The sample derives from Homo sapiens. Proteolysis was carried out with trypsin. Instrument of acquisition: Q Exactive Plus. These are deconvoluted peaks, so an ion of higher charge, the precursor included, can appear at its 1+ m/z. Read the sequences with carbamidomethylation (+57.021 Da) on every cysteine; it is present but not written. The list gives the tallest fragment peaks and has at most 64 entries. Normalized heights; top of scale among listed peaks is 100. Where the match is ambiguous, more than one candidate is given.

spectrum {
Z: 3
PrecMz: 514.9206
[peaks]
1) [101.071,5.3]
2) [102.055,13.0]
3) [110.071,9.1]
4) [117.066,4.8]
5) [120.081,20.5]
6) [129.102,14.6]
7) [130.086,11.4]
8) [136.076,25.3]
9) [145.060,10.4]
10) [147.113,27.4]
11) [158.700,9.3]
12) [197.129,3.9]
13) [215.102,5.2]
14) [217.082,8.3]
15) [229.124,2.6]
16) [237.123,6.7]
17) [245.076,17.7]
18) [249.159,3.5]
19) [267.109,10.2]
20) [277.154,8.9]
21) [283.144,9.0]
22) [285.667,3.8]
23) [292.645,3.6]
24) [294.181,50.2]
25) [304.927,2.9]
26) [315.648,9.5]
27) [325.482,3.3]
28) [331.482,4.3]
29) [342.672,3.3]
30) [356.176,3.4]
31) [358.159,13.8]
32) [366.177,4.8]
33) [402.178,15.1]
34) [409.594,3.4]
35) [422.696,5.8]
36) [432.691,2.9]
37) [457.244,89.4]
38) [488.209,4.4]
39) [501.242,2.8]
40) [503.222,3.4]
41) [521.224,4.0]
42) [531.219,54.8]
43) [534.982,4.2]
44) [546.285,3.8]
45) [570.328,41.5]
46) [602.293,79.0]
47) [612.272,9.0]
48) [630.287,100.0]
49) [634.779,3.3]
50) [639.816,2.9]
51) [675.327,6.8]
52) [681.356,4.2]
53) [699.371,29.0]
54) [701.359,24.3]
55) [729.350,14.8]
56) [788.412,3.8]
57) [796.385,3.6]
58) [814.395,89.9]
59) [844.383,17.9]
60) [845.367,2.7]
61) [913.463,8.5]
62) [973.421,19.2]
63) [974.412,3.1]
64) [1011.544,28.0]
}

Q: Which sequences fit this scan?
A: TYHEVVDEIYFK (0.99)

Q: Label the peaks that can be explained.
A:
102.06: imm E
110.07: imm H
120.08: imm F
129.10: y1-H2O
130.09: y1-NH3
136.08: imm Y
147.11: y1
215.10: int. VD
217.08: int. DE-CO
229.12: y3++
237.12: a2
245.08: int. DE
267.11: int. HE
277.15: y2-NH3
285.67: y4++
294.18: y2
315.65: b5++
356.18: b6-H2O++
358.16: int. DEI
366.18: int. HEV
402.18: b3
422.70: b7++
457.24: y3
503.22: a4
521.22: int. DEIY
531.22: b4
570.33: y4
602.29: a5
612.27: b5-H2O
630.29: b5
639.82: y10++
681.36: y5-H2O
699.37: y5
701.36: a6
729.35: b6
796.39: y6-H2O
814.40: y6
844.38: b7
913.46: y7
973.42: b8